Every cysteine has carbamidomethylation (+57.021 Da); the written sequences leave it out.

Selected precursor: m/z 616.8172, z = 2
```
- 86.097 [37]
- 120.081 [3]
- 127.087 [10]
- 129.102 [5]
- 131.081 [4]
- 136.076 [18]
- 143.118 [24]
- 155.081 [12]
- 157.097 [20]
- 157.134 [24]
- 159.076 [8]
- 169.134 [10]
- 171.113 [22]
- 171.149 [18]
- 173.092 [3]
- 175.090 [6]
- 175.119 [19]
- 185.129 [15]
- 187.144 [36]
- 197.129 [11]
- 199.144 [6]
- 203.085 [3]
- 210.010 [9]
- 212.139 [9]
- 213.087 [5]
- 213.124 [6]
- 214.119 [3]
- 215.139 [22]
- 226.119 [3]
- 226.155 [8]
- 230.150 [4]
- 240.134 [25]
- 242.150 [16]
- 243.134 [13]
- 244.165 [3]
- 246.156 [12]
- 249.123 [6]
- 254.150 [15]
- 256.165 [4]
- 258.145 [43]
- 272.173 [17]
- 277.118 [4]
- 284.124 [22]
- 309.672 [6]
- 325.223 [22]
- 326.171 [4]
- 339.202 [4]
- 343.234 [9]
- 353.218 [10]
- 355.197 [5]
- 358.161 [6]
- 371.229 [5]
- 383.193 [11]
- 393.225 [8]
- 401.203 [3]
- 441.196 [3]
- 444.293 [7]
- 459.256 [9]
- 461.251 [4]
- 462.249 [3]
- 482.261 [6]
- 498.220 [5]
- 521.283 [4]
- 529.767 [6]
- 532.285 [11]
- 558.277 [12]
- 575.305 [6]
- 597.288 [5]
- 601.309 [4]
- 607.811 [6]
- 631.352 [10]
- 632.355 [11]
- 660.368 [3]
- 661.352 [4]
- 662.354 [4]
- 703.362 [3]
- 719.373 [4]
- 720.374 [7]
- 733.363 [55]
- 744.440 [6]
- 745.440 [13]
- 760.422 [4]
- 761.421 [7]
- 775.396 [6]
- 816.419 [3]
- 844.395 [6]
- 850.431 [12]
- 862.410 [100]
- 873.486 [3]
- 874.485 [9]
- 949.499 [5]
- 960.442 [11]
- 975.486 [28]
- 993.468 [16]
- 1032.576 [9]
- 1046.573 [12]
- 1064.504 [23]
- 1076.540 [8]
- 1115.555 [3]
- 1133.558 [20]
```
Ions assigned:
175.12	y1 +R
246.16	y2 +A
393.23	y3 +F
521.28	y4 +Q
309.67	y5++ +P
733.36	y6 +D
862.41	y7 +E
975.49	y8 +L
1076.54	y9 +T
1133.56	y10 +G
157.10	b2 +VG
258.15	b3 +T
371.23	b4 +L
601.31	y5-NH3
844.40	y7-H2O
529.77	y9-H2O++
1115.56	y10-H2O
558.28	y10-H2O++
240.13	b3-H2O
353.22	b4-H2O
482.26	b5-H2O
597.29	b6-H2O
129.10	a2
230.15	a3
343.23	a4
607.81	precursor-H2O++
358.16	int(LED)
401.20	int(GTLE)
86.10	immonium L/I
120.08	immonium F
Top candidate: VGTLEDPQFAR
Match confidence: secure, 99%
Calculated monoisotopic mass: 1231.6197 Da; Precursor mass error: +0.1 ppm; Share of listed intensity explained: 42%; Bond coverage: 10 of 10; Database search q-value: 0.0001; Protein match: Carboxyl-terminal-processing protease (prc, P73458); Location: 398-408; Organism: Synechocystis sp.; Precursor neutral mass: 1231.620 Da; Order taken from the database: none

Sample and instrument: Organism of origin: Synechocystis sp. PCC 6803 substr. GT-I. Recorded for this sample: strain: PCC 6803 substrain GT-I; material: cells; medium: BG-11; setting: turbidostat photobioreactor, artificial day-night light regime, 7% CO2. The sample was digested using trypsin. The mass spectrometer used was Q Exactive HF, with HCD as the fragmentation method.